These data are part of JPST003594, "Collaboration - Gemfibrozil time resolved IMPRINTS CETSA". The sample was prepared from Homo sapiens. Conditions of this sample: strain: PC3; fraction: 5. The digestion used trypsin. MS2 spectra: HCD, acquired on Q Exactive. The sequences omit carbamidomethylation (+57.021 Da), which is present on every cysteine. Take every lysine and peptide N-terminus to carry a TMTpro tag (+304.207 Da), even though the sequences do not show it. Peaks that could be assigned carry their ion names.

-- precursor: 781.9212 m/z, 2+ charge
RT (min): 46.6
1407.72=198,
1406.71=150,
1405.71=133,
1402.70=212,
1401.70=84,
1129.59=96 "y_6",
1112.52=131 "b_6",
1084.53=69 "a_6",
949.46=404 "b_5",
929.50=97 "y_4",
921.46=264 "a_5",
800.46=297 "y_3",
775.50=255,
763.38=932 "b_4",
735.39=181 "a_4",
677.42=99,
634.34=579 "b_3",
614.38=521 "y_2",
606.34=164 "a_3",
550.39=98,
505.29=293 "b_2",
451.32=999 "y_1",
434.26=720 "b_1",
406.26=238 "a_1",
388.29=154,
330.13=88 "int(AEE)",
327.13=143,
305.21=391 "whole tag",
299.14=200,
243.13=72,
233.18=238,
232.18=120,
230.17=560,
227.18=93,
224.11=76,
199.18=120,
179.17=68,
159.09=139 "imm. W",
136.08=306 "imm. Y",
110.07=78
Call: EAEEWYK (very strong, 99%)
Mods: only the fixed ones; Formula: C60[13C]14H109N11[15N]4O21; Theoretical neutral mass: 1561.8274 Da; Precursor mass error: +0.3 ppm; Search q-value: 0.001